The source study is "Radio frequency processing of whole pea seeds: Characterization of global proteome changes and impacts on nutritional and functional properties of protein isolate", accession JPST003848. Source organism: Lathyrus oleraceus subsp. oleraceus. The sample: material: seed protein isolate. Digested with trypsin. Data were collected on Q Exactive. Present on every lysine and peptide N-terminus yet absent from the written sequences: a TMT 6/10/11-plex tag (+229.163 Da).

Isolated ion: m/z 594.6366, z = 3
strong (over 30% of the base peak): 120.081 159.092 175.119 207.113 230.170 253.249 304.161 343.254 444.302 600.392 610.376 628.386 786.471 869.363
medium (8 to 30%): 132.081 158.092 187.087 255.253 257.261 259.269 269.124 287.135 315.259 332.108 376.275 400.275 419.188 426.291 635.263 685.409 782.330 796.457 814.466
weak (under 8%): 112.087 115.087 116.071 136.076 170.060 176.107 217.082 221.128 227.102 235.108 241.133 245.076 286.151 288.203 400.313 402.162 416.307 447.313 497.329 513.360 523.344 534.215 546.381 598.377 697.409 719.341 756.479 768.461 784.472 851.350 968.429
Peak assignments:
  112.087 imm. R-NH3
  120.081 imm. F
  158.092 y1-NH3
  159.092 imm. W
  175.119 y1
  207.113 int. SF-CO
  217.082 int. TD
  230.170 intact tag
  235.108 int. SF
  245.076 int. DE
  286.151 y2-H2O
  287.135 y2-NH3
  304.161 y2
  315.259 a1
  332.108 int. TDD
  343.254 b1
  402.162 y3-NH3
  416.307 a2
  419.188 y3
  426.291 b2-H2O
  444.302 b2
  513.360 a3
  523.344 b3-H2O
  534.215 y4
  600.392 a4
  610.376 b4-H2O
  628.386 b4
  635.263 y5
  782.330 y6
  786.471 a5
  796.457 b5-H2O
  814.466 b5
  851.350 y7-H2O
  869.363 y7
  968.429 y8
Interpretation: ITPSWVSFTDDER
Certainty: 0.99
PTMs: only the fixed ones
Molecular formula: C77[13C]4H121N18[15N]O26
Mass error: +2.5 ppm
Bonds covered: 11 of 12
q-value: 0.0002
Taxon: Pisum sativum
Observed mass: 1780.888 Da
Residues whose order the peaks leave open: P3-S4